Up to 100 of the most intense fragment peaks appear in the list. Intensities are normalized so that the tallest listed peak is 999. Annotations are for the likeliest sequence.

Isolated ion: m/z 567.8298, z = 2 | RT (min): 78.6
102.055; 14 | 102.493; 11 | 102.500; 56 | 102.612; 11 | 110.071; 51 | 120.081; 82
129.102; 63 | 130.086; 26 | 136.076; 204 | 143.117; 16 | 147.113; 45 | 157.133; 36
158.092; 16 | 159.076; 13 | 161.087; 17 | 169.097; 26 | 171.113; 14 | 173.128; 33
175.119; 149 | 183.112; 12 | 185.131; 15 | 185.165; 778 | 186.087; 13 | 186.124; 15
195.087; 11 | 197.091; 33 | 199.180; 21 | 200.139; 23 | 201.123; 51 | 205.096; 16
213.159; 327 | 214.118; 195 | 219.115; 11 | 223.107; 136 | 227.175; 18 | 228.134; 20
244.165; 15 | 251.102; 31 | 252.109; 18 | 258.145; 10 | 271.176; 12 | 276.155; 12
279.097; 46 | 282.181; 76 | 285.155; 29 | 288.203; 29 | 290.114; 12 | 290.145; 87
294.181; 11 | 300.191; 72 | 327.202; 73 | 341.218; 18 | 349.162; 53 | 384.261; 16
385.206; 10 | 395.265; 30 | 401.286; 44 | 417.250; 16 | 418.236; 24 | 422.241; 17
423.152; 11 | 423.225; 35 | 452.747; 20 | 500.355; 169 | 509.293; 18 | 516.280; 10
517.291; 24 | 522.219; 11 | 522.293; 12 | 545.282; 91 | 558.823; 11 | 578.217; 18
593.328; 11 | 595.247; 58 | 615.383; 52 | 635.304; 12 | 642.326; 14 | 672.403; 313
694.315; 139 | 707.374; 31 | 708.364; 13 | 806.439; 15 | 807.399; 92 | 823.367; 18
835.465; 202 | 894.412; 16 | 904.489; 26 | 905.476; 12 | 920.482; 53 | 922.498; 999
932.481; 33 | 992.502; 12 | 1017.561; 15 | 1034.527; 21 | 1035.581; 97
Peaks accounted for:
175.119 y1
288.203 y2
401.286 y3
500.355 y4
615.383 y5
672.403 y6
835.465 y7
418.236 y7^2+
922.498 y8
1035.581 y9
213.159 b2
300.191 b3
635.304 b6
158.092 y1-17
271.176 y2-17
384.261 y3-17
904.489 y8-18
905.476 y8-17
452.747 y8-18^2+
509.293 y9-18^2+
282.181 b3-18
185.165 a2
558.823 prec-18^2+
173.128 internal-LS-28
183.112 internal-LS-18
199.180 internal-LL-28
201.123 internal-LS
223.107 internal-SY-28
227.175 internal-LL
251.102 internal-SY
385.206 internal-GDVL
423.152 internal-SYGD
136.076 imm Y
Candidate: VLSYGDVLLR
Estimated probability: 0.99
Lower-ranked matches: none in contention
Formula: C52H87N13O15; Calculated monoisotopic mass: 1133.6445 Da; Error: +0.5 ppm; Share of listed intensity explained: 66%; Bonds covered: 9 of 9; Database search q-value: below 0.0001; Source protein: Ubiquitin-like protease family profile domain-containing protein (AXG93_412s1150, A0A176VQU3); Location: 8-17; Taxon: Marchantia polymorpha; Neutral mass: 1133.645 Da

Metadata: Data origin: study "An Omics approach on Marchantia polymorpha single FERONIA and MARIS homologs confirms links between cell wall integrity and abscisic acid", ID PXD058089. Sampled organism(s): Marchantia polymorpha. Sample conditions: run type: fraction series; material: thallus with rhizoids; pooled conditions: Tak-1, Tak-2, Mpfer-1, Mpmri-1; extract: strong cation exchange fractionation; fraction: SCX fraction 8. The enzyme used for digestion was trypsin. Instrument and fragmentation method: Q Exactive Plus, HCD.